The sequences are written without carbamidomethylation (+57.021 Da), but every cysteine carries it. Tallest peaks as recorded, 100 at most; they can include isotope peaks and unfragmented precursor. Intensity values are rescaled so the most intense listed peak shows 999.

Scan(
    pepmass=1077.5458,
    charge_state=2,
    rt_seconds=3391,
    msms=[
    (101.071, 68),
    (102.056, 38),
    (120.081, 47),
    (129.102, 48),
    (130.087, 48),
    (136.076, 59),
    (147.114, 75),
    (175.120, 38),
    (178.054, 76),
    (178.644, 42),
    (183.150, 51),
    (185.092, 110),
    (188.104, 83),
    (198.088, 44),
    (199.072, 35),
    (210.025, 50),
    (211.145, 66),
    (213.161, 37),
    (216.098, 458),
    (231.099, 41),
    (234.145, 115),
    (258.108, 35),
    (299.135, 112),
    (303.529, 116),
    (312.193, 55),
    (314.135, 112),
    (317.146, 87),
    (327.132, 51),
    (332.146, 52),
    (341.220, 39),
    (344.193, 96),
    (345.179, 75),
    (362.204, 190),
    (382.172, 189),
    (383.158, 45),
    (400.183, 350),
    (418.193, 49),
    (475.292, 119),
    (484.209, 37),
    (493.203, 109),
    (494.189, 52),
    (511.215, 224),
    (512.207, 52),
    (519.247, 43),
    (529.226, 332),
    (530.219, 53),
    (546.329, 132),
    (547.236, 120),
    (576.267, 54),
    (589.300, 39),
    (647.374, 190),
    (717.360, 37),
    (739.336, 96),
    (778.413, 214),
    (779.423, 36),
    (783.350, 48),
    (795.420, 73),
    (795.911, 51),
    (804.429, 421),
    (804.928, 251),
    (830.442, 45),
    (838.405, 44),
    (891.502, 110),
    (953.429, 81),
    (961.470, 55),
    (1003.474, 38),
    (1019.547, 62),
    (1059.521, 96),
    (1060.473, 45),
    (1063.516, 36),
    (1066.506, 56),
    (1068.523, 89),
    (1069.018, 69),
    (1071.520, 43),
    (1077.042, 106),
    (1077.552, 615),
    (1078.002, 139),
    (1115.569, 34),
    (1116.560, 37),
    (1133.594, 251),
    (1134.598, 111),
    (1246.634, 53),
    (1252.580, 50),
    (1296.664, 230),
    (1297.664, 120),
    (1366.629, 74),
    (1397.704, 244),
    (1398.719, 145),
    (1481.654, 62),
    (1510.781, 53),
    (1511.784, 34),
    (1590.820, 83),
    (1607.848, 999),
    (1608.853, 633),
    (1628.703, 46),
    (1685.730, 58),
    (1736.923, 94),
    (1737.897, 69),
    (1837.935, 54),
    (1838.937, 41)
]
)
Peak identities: 147.114: y1 +K; 234.145: y2 +S; 362.204: y3 +Q; 475.292: y4 +I; 546.329: y5 +A; 647.374: y6 +T; 778.413: y7 +M; 891.502: y8 +L; 1019.547: y9 +Q; 1133.594: y10 +N; 1296.664: y11 +Y; 1397.704: y12 +T; 1510.781: y13 +L; 1607.848: y14 +P; 804.429: y14++; 1837.935: y16 +TE; 216.098: b2 +NT; 317.146: b3 +T; 418.193: b4 +T; 547.236: b5 +E; 129.102: y1-H2O; 130.087: y1-NH3; 344.193: y3-H2O; 345.179: y3-NH3; 1116.560: y10-NH3; 1590.820: y14-NH3; 795.420: y14-H2O++; 795.911: y14-NH3++; 961.470: y17-NH3++; 198.088: b2-H2O; 199.072: b2-NH3; 299.135: b3-H2O; 400.183: b4-H2O; 529.226: b5-H2O; 1003.474: b9-H2O; 188.104: a2; 1068.523: parent-H2O++; 183.150: internal-PL-CO; 211.145: internal-PL; 231.099: internal-TE; 312.193: internal-PLT; 314.135: internal-TTE-H2O; 332.146: internal-TTE; 589.300: internal-PLTYN; 717.360: internal-PLTYNQ; 101.071: imm(Q); 102.056: imm(E); 136.076: imm(Y); 779.423: y7 isotope; 804.928: y14++ isotope; 1069.018: parent-H2O++ isotope; 1134.598: y10 isotope; 1297.664: y11 isotope; 1398.719: y12 isotope; 1511.784: y13 isotope; 1608.853: y14 isotope; 1838.937: y16 isotope
ID: NTTTEPLTYNQLMTAIQSK
Estimated probability: 0.99
Close rivals: -
Molecular formula: C92H152N24O33S; Calculated monoisotopic mass: 2153.0674 Da; Error: +4.5 ppm; Explained intensity: 69%; Backbone bonds with an ion: 17 of 18

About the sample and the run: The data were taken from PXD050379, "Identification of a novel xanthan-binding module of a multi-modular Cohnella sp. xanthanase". Biological source: Cohnella sp. Recorded for this sample: strain: 56 VKM B-36720; genome: JAZDQE000000000; material: culture supernatant (secretome); extract: in-gel tryptic digest. The protease used was trypsin. Instrument: Q Exactive HF; fragmentation: HCD.